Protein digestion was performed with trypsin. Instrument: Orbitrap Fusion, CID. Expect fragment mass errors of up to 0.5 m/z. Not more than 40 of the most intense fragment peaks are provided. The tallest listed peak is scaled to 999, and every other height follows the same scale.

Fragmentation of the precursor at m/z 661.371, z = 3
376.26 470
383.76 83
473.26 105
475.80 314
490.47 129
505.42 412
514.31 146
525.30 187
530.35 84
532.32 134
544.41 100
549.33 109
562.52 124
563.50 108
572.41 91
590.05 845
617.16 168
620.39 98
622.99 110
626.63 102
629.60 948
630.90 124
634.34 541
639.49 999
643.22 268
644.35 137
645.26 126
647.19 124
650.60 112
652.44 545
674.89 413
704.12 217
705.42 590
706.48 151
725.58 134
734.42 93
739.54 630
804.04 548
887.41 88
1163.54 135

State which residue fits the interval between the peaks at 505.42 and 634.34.
For a gap of 128.92, the match is glutamate (E), with residue mass 129.04.

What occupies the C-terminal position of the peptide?
The residue is lysine (K).

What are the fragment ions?
y1 +K(tmt) at 376.26 | y2 +E at 505.42 | y3 +E at 634.34 | y4 +A at 705.42 | b2 +(tmt)-QD at 473.26 | b3 +G at 530.35 | b5 2+ +HV at 383.76 | b7 2+ +LA at 475.80 | b8 2+ +V at 525.30 | b9 2+ +E at 590.05 | b10 2+ +V at 639.49 | b11 2+ +A at 674.89 | b12 2+ +E at 739.54 | b13 2+ +E at 804.04 | y4 M+1 at 706.48

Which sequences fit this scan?
1. (tmt)-QDGHVLAVEVAEEK(tmt) | 99%